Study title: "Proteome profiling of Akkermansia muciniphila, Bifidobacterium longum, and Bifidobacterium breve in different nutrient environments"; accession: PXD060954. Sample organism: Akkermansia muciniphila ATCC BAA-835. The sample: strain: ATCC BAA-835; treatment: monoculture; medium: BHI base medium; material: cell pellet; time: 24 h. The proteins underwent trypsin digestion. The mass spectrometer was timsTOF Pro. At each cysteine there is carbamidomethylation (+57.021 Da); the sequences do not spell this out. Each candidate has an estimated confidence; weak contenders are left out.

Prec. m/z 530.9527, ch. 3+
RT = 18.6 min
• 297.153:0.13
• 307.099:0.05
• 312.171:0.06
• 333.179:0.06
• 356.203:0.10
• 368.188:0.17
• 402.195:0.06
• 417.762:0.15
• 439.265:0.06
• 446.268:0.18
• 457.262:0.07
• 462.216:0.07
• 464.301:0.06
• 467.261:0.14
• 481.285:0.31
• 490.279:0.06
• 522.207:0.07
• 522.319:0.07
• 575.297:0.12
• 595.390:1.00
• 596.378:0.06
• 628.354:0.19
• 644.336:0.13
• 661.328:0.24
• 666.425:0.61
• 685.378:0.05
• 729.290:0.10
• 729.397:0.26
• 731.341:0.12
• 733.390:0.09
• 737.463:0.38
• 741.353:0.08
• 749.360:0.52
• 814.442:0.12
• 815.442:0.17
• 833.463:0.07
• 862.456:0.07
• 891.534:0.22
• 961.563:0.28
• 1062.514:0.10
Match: RPLNFTLSSLEDAK (0.99)
Calculated monoisotopic mass: 1589.8413 Da
Protein: Cysteine--tRNA ligase (cysS, B2UQX2)
Location: 308-321
Protein's organism: Akkermansia muciniphila
Annotated peaks:
• 297.153:0.13 = ?
• 307.099:0.05 = ?
• 312.171:0.06 = ?
• 333.179:0.06 = y3+
• 356.203:0.10 = b6-H2O++
• 368.188:0.17 = ?
• 402.195:0.06 = ?
• 417.762:0.15 = ?
• 439.265:0.06 = ?
• 446.268:0.18 = ?
• 457.262:0.07 = ?
• 462.216:0.07 = y4+
• 464.301:0.06 = ?
• 467.261:0.14 = ?
• 481.285:0.31 = b4+
• 490.279:0.06 = ?
• 522.207:0.07 = ?
• 522.319:0.07 = ?
• 575.297:0.12 = y5+
• 595.390:1.00 = ?
• 596.378:0.06 = ?
• 628.354:0.19 = b5+
• 644.336:0.13 = ?
• 661.328:0.24 = ?
• 666.425:0.61 = ?
• 685.378:0.05 = ?
• 729.290:0.10 = ?
• 729.397:0.26 = b6+
• 731.341:0.12 = y7-H2O+
• 733.390:0.09 = ?
• 737.463:0.38 = ?
• 741.353:0.08 = ?
• 749.360:0.52 = y7+
• 814.442:0.12 = ?
• 815.442:0.17 = ?
• 833.463:0.07 = ?
• 862.456:0.07 = y8+
• 891.534:0.22 = ?
• 961.563:0.28 = ?
• 1062.514:0.10 = ?